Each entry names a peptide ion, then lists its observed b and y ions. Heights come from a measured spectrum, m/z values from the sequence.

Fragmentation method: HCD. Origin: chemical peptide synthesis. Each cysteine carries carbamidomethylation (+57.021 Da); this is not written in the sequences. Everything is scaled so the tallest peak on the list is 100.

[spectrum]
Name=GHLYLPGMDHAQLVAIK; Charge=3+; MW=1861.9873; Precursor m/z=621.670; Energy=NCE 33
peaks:
147.113(24) (y1)
195.088(100) (b2)
260.197(11) (y2)
308.172(43) (b3)
331.234(12) (y3)
430.302(3) (y4)
440.274(6) (y8^2+)
471.235(15) (b4)
497.788(3) (y9^2+)
543.386(2) (y5)
561.263(2) (b10^2+)
563.308(2) (y10^2+)
584.319(17) (b5)
591.819(6) (y11^2+)
596.782(2) (b11^2+)
640.345(75) (y12^2+)
660.811(13) (b12^2+)
671.445(5) (y6)
696.887(12) (y13^2+)
717.353(10) (b13^2+)
742.482(9) (y7)
766.888(5) (b14^2+)
778.419(5) (y14^2+)
802.406(4) (b15^2+)
834.961(4) (y15^2+)
869.434(1) (b8)
879.541(6) (y8)
984.461(2) (b9)
994.568(4) (y9)
1125.609(1) (y10)
1182.630(3) (y11)
1279.683(13) (y12)
1392.767(1) (y13)

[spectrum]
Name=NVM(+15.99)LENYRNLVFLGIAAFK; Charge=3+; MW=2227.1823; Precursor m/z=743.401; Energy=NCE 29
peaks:
147.113(25) (y1)
183.113(3) (y3^2+)
214.119(29) (b2)
294.181(20) (y2)
361.154(33) (b3)
365.218(12) (y3)
436.255(12) (y4)
474.238(13) (b4)
575.769(22) (b9^2+)
603.281(6) (b5)
606.361(38) (y6)
632.311(20) (b10^2+)
681.845(5) (b11^2+)
719.445(13) (y7)
756.440(6) (y13^2+)
813.462(23) (y14^2+)
866.513(50) (y8)
877.983(28) (y15^2+)
934.525(56) (y16^2+)
965.582(9) (y9)
1008.043(100) (y17^2+)
1150.531(7) (b9)
1192.709(5) (y11)

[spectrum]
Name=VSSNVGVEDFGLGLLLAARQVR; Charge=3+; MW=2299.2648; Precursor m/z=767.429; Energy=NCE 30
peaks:
175.119(2) (y1)
187.108(5) (b2)
388.183(13) (b4)
487.251(9) (b5)
544.273(1) (b6)
548.851(2) (y10^2+)
633.904(3) (y12^2+)
707.438(15) (y13^2+)
764.952(11) (y14^2+)
829.473(33) (y15^2+)
879.007(12) (y16^2+)
907.518(100) (y17^2+)
957.052(16) (y18^2+)
1014.050(5) (b20^2+)
1014.073(5) (y19^2+)
1057.589(6) (y20^2+)
1101.105(6) (y21^2+)

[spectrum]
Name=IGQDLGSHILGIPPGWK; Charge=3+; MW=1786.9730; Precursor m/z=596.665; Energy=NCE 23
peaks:
147.113(2) (y1)
171.113(11) (b2)
292.663(9) (y5^2+)
299.171(8) (b3)
333.192(1) (y2)
404.701(7) (b8^2+)
414.198(7) (b4)
434.258(1) (y8^2+)
461.243(11) (b9^2+)
487.266(2) (y4)
490.800(1) (y9^2+)
517.785(10) (b10^2+)
527.282(4) (b5)
546.296(9) (b11^2+)
559.329(3) (y10^2+)
584.319(51) (y5)
602.838(10) (b12^2+)
602.846(10) (y11^2+)
631.356(23) (y12^2+)
687.898(18) (y13^2+)
697.403(4) (y6)
745.412(39) (y14^2+)
754.425(26) (y7)
808.395(9) (b8)
809.441(27) (y15^2+)
821.441(1) (b16^2+)
837.952(100) (y16^2+)
867.509(15) (y8)
921.479(7) (b9)
980.593(2) (y9)
1034.563(2) (b10)
1091.584(12) (b11)
1117.652(1) (y10)
1204.668(2) (b12)
1204.684(2) (y11)

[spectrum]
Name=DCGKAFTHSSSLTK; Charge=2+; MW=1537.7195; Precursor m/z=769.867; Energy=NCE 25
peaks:
147.113(7) (y1)
248.160(16) (y2)
276.065(14) (b2)
361.245(8) (y3)
461.181(13) (b4)
532.218(20) (b5)
622.341(13) (y6)
632.338(14) (y12^2+)
696.814(9) (b13^2+)
712.354(100) (y13^2+)
759.400(13) (y7)
860.447(16) (y8)
1007.516(29) (y9)
1078.553(41) (y10)
1291.574(12) (b12)

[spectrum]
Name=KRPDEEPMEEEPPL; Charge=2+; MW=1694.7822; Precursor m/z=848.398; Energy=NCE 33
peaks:
132.102(1) (y1)
229.155(48) (y2)
285.203(3) (b2)
326.207(100) (y3)
382.256(1) (b3)
426.714(2) (b7^2+)
455.250(1) (y4)
492.234(2) (b8^2+)
497.283(6) (b4)
556.756(4) (b9^2+)
621.277(4) (b10^2+)
626.326(3) (b5)
685.798(4) (b11^2+)
734.325(4) (b12^2+)
755.368(9) (b6)
782.851(1) (b13^2+)
852.421(1) (b7)
983.461(3) (b8)
1112.504(5) (b9)
1241.547(6) (b10)
1370.589(20) (b11)
1467.642(1) (b12)

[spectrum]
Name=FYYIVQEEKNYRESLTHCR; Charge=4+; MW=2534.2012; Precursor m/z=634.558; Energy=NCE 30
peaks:
175.119(2) (y1)
311.139(16) (b2)
474.202(4) (b3)
529.762(3) (y8^2+)
573.256(1) (y4)
611.293(8) (y9^2+)
617.292(8) (y14^3+)
617.297(8) (b14^3+)
650.315(34) (y15^3+)
668.315(5) (y10^2+)
688.009(25) (y16^3+)
688.674(16) (b16^3+)
732.362(6) (y11^2+)
734.360(3) (b17^3+)
742.364(100) (y17^3+)
796.718(20) (y18^3+)
796.884(9) (y12^2+)
861.405(21) (y13^2+)
925.434(27) (y14^2+)
925.441(27) (b14^2+)
974.968(36) (y15^2+)
1031.510(5) (y16^2+)
1032.507(3) (b16^2+)

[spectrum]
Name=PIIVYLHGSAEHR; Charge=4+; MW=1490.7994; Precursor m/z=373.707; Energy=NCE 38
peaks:
156.593(5) (y2^2+)
175.119(100) (y1)
211.144(39) (b2)
265.128(3) (y7^3+)
300.148(5) (y5^2+)
312.178(58) (y2)
324.228(23) (b3)
397.189(58) (y7^2+)
423.297(6) (b4)
441.220(8) (y3)
453.731(4) (y8^2+)
512.258(13) (y4)
599.290(16) (y5)
656.311(88) (y6)
793.370(33) (y7)
906.454(13) (y8)

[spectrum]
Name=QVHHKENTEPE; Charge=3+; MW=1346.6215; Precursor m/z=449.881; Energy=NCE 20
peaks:
148.060(3) (y1)
245.113(100) (y2)
552.265(90) (b9^2+)
560.755(6) (y9^2+)
600.791(8) (b10^2+)

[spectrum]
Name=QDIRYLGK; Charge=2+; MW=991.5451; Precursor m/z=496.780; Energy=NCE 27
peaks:
147.113(38) (y1)
204.134(71) (y2)
244.093(25) (b2)
317.218(10) (y3)
318.695(1) (y5^2+)
338.674(3) (b5^2+)
357.177(3) (b3)
375.237(100) (y6^2+)
395.216(1) (b6^2+)
423.727(29) (b7^2+)
432.751(6) (y7^2+)
480.282(10) (y4)
513.278(6) (b4)
636.383(14) (y5)
676.341(10) (b5)
749.467(44) (y6)
789.425(34) (b6)
846.447(35) (b7)
864.494(30) (y7)

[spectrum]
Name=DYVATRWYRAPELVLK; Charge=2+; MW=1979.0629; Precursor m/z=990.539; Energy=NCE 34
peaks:
147.113(16) (y1)
260.197(21) (y2)
279.098(24) (b2)
359.265(7) (y3)
378.166(14) (b3)
449.203(5) (b4)
472.349(5) (y4)
606.301(10) (b9^2+)
641.820(2) (b10^2+)
698.445(10) (y6)
706.352(8) (b6)
715.917(3) (y11^2+)
754.868(35) (b12^2+)
766.441(2) (y12^2+)
769.482(7) (y7)
801.959(4) (y13^2+)
811.410(14) (b13^2+)
851.494(5) (y14^2+)
860.944(18) (b14^2+)
892.431(3) (b7)
917.486(14) (b15^2+)
925.583(4) (y8)
933.025(100) (y15^2+)
1055.495(2) (b8)
1088.646(2) (y9)
1211.596(2) (b9)
1274.726(7) (y10)

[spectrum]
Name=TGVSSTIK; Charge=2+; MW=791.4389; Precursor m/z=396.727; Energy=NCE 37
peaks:
147.113(75) (y1)
159.076(76) (b2)
258.145(12) (b3)
260.197(51) (y2)
345.177(3) (b4)
361.245(29) (y3)
432.209(2) (b5)
448.277(26) (y4)
535.309(100) (y5)
634.377(21) (y6)
691.398(43) (y7)

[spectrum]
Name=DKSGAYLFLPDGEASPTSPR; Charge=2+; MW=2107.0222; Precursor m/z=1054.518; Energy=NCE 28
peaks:
175.119(1) (y1)
244.129(3) (b2)
272.172(3) (y2)
331.161(3) (b3)
359.204(2) (y3)
388.183(1) (b4)
459.220(7) (b5)
557.304(8) (y5)
622.283(11) (b6)
644.336(5) (y6)
715.373(6) (y7)
735.367(18) (b7)
844.416(1) (y8)
882.436(24) (b8)
901.437(19) (y9)
932.957(1) (y18^2+)
995.520(44) (b9)
997.005(9) (y19^2+)
1016.464(3) (y10)
1092.572(1) (b10)
1113.517(100) (y11)
1207.599(5) (b11)
1226.601(32) (y12)
1373.670(29) (y13)
1393.663(1) (b13)
1464.701(1) (b14)
1486.754(12) (y14)
1551.733(2) (b15)
1649.817(5) (y15)
1777.875(1) (y17)